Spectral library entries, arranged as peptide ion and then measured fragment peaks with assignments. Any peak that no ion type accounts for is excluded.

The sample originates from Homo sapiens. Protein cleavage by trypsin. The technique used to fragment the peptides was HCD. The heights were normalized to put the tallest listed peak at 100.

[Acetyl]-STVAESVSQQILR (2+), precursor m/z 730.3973
'173.130': 5 internal TV-CO, '175.120': 22 y1+, '201.089': 7 internal AE, '201.126': 7 internal TV,
'213.089': 35 b2-H2O+, '231.098': 6 b2+, '288.205': 26 y2+, '312.158': 42 b3-H2O+,
'330.169': 7 b3+, '383.195': 22 b4-H2O+, '401.288': 7 y3+, '529.351': 7 y4+,
'599.277': 8 b6-H2O+, '657.411': 10 y5+, '698.344': 7 b7-H2O+, '744.443': 100 y6+,
'843.508': 37 y7+, '930.549': 83 y8+, '1059.594': 72 y9+, '1112.623': 9 y10-H2O+,
'1130.630': 83 y10+, '1229.703': 11 y11+, '1330.752': 9 y12+
Confidence: 99%